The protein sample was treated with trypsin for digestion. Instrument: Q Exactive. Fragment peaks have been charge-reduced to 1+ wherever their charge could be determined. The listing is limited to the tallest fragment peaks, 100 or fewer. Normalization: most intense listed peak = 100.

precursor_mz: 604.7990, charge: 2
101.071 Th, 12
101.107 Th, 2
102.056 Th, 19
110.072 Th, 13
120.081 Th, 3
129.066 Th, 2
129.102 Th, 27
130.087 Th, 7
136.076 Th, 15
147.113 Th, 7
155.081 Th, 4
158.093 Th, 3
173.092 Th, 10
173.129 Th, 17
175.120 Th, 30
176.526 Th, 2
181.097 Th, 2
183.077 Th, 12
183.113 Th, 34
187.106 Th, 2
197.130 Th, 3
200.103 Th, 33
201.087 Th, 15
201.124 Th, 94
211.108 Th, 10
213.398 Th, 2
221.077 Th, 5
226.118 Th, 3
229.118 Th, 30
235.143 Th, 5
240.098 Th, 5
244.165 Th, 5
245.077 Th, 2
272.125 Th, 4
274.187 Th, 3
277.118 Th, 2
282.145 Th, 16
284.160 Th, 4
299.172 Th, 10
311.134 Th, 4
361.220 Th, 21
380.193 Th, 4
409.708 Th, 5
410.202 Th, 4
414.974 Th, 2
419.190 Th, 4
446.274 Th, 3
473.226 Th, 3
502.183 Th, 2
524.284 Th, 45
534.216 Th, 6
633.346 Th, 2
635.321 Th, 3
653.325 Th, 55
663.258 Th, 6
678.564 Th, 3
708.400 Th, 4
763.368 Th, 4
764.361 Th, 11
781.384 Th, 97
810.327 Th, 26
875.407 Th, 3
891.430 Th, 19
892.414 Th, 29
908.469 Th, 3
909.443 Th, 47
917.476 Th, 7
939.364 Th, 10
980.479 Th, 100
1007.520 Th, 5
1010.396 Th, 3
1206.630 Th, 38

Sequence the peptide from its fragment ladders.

The 2+ precursor at m/z 604.7990 corresponds to a neutral mass of 1207.583 Da.

From a start of water plus a proton (19.018), the y ions read from the C-terminal end:
y1 175.120: +156.102 = R
y2 274.187: +99.067 = V
y3 361.220: +87.033 = S
y4 524.284: +163.064 = Y
y5 653.325: +129.041 = E
y6 781.384: +128.059 = Q
y7 909.443: +128.059 = Q
y8 980.479: +71.036 = A
Subtract the last y ion from the whole peptide (MH+): 228.11 = a gap consistent with D + L/I, or E + V, or M + P

The steps fix [gap 228.11]AQQEYSVR, where a mass stands for residues that they leave open.

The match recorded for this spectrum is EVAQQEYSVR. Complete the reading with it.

Gap 228.11 -> EV (228.111)
Its calculated mass is 1207.583 Da, and the precursor gives 1207.583.

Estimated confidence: 99%
Peak identities:
980.479 y8
781.384 y6
201.124 a2
653.325 y5
909.443 y7
524.284 y4
200.103 int(AQ)
229.118 b2
175.120 y1
892.414 y7-NH3
361.220 y3
102.056 a1
891.430 y7-H2O
282.145 b3-H2O
136.076 Imm-Y
101.071 Imm-Q
764.361 y6-NH3
299.172 int(VAQ)
211.108 b2-H2O
763.368 y6-H2O
410.202 b4-H2O
274.187 y2
158.093 y1-NH3
635.321 y5-H2O
187.106 int(SV)